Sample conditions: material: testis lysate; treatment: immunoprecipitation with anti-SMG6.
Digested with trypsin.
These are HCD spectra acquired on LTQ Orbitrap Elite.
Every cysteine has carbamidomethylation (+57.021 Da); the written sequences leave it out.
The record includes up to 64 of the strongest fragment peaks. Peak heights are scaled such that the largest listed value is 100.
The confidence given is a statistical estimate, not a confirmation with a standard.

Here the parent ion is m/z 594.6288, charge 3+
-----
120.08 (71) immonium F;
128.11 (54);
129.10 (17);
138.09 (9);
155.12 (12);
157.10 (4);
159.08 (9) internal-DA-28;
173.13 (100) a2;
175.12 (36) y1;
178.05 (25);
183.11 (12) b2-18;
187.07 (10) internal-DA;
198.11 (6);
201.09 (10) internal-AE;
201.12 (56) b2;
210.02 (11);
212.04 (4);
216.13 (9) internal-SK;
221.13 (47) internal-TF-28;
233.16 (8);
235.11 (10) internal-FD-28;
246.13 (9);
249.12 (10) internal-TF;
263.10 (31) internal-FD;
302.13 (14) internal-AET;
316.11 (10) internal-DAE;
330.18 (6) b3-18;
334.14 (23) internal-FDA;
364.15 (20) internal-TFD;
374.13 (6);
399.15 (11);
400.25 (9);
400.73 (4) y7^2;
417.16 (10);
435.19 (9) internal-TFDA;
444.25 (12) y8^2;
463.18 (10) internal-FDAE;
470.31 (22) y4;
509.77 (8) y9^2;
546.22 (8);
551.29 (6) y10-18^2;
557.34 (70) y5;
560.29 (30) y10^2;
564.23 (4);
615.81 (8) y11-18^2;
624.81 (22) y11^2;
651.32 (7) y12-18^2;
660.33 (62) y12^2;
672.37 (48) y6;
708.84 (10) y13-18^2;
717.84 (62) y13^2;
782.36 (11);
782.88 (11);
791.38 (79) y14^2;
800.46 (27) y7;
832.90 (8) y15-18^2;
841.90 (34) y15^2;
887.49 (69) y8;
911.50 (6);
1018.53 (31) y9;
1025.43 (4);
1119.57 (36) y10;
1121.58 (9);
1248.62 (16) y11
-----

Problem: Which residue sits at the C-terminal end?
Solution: The residue is arginine (R).

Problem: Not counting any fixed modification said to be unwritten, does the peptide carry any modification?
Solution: The answer is no.

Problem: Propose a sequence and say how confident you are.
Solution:
  VTFDAETMSKDSPVVR (firm)

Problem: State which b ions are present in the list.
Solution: b2.

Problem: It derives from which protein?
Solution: Telomerase-binding protein EST1A (Smg6, P61406), residues 351 to 366.